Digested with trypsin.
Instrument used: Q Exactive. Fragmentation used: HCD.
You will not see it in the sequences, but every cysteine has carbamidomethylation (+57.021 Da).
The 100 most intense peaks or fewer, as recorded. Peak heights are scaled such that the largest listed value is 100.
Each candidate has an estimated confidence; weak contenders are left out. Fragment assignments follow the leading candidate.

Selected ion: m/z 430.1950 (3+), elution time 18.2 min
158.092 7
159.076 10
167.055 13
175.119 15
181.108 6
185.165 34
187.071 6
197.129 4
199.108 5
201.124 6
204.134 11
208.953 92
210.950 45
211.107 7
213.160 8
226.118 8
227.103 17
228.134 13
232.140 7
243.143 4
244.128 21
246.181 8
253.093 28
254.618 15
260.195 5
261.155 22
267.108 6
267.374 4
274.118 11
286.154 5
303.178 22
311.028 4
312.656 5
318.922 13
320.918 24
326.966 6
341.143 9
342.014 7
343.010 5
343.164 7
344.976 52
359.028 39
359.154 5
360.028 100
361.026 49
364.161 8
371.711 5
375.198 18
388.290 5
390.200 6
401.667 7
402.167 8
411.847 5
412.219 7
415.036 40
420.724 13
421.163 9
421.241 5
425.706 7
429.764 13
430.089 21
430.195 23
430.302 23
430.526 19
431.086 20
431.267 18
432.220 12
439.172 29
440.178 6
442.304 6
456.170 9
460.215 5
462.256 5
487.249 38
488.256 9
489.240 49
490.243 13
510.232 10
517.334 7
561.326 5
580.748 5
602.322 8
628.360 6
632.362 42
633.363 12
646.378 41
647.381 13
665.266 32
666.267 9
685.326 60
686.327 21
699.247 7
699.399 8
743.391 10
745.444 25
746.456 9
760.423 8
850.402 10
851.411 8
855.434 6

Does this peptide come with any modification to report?
None.

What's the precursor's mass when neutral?
Subtract 1.00728 from the m/z and multiply the result by 3: 1287.563 Da.

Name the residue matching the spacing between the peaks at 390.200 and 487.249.
That is a gap of 97.049, so it matches proline (P) (residue mass 97.053).

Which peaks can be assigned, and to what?
261.155 is y2+ +NK | 390.200 is y3+ +E | 487.249 is y4+ +P | 244.128 is y4++ | 312.656 is y5++ +H | 850.402 is y7+ +PE | 425.706 is y7++ | 253.093 is b2+ +HD | 439.172 is b3+ +W | 665.266 is b5+ +PE | 401.667 is b6++ +H | 243.143 is y2-H2O+ | 510.232 is y8-NH3++ | 421.163 is b3-H2O+ | 430.195 is prec+++ | 430.526 is prec+++ isotope | 440.178 is b3+ isotope | 488.256 is y4+ isotope | 666.267 is b5+ isotope | 851.411 is y7+ isotope

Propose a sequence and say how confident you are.
HDWPEHPENK [high]
Further peaks fit a co-eluting peptide: VRQEGDLGEAGR (3+, m/z 429.55): 175.119 is y1+ | 232.140 is y2+ | 303.178 is y3+ | 432.220 is y4+ | 489.240 is y5+ | 602.322 is y6+ | 685.326 is b6+ | 855.434 is b8+